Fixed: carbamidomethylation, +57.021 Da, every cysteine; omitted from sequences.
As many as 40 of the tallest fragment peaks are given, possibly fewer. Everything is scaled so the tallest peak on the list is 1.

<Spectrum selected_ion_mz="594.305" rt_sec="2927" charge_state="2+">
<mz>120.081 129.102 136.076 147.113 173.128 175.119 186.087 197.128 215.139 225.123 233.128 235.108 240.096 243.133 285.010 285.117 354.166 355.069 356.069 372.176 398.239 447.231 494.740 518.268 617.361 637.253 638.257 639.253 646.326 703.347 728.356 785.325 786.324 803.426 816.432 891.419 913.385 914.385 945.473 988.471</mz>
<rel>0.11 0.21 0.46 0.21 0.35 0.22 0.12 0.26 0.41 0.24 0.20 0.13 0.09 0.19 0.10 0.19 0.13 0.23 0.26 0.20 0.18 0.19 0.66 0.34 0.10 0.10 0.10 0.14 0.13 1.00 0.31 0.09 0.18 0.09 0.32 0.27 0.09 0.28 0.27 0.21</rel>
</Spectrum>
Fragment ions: 703.347 y7; 215.139 a2; 518.268 y5; 816.432 y8; 945.473 y9; 225.123 b2-H2O; 175.119 y1; 372.176 b3; 447.231 y4; 243.133 b2; 354.166 b3-H2O; 646.326 y6
Suggested sequence: ELEIGQAGSQR
Chance of being right: 99%
Matched intensity: 39% | Cleavages seen: 7 of 10 | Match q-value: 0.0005

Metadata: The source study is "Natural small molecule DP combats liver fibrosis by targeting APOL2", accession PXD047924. Organism: Homo sapiens. Sample details: strain: LX-2; material: hepatic stellate cells (live-cell labeling); comparison: 10 µM DP-PT probe versus no-probe control. Proteolysis: trypsin. Spectra were recorded on Q Exactive using HCD fragmentation.